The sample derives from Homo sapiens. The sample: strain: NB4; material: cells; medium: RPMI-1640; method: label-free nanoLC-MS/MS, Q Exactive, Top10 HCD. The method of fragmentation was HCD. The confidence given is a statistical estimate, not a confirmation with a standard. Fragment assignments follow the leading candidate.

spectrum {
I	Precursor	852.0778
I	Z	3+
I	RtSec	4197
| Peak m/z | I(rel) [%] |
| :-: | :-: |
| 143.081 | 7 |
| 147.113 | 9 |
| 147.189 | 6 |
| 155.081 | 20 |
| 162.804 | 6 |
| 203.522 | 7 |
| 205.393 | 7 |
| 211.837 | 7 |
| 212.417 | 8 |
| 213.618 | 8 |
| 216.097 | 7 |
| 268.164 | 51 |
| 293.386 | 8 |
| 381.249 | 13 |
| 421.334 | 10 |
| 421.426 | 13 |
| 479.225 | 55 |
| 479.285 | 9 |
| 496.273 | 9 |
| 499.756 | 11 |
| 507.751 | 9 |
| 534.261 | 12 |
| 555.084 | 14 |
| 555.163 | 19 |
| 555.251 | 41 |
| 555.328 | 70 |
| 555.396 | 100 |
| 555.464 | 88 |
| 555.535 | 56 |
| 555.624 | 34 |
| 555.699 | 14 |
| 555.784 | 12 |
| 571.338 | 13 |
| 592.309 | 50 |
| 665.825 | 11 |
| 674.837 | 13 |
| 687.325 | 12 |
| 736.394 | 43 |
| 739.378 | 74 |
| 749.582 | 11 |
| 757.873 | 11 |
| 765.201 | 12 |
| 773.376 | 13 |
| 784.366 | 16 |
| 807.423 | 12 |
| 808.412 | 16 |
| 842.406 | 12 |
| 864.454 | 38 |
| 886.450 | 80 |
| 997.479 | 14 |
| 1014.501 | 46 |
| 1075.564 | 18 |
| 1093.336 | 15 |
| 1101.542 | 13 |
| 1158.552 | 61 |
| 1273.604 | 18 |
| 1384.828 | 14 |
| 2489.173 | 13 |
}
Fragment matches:
147.113 → y1
479.225 → y4
592.309 → y5
739.378 → y6
886.450 → y7
1014.501 → y8
507.751 → y8++
1101.542 → y9
1158.552 → y10
687.325 → y12++
155.081 → b2
842.406 → b9
997.479 → y8-NH3
784.366 → y14-NH3++
268.164 → int PGI
381.249 → int PGIL
Candidates, best first:
  GPGILSMAN[Deamidated]AGPNTNGSQFFIC[Carbamidomethyl]TAK, 50%
  GPGILSMANAGPNTN[Deamidated]GSQFFIC[Carbamidomethyl]TAK, 25%
  GPGILSMANAGPNTNGSQFFIC[Carbamidomethyl]TAK with an M+1 precursor, 15%
Precursor neutral mass: 2553.212 Da